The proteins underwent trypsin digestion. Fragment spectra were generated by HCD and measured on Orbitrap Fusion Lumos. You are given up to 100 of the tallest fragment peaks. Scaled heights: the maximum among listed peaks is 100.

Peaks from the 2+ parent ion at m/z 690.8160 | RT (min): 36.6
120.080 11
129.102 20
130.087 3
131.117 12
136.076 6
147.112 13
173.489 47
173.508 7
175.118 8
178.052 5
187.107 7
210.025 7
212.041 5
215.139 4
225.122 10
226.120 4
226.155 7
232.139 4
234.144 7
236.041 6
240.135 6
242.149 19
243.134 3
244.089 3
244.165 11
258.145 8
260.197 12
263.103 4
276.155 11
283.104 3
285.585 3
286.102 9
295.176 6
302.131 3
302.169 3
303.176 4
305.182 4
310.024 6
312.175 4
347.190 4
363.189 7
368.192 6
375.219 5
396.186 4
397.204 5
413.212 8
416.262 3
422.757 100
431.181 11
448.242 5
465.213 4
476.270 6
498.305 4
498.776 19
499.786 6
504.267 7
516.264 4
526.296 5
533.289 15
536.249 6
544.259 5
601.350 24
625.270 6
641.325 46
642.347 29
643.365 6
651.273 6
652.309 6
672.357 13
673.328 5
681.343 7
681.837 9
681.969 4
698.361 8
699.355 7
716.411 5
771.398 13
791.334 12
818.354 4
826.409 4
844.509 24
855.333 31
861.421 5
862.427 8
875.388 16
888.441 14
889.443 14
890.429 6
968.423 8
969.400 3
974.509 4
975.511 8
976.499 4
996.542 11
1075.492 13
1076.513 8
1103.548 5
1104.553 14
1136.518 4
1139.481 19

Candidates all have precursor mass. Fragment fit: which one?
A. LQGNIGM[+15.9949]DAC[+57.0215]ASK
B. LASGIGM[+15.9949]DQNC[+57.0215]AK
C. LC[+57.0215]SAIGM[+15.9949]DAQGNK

A: LQGNIGM[+15.9949]DAC[+57.0215]ASK. Matched b and y ion counts: 12 for A, 1 for B and 1 for C.

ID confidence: near certain, 99%
Marked peaks:
129.102	y1-H2O
130.087	y1-NH3
147.112	y1
225.122	b2-NH3
234.144	y2
242.149	b2
305.182	y3
396.186	b4-NH3
413.212	b4
465.213	y4
498.305	a5
526.296	b5
536.249	y5
625.270	y12-H2O++
651.273	y6
791.334	y8-CH4SO
855.333	y8
968.423	y9
1139.481	y11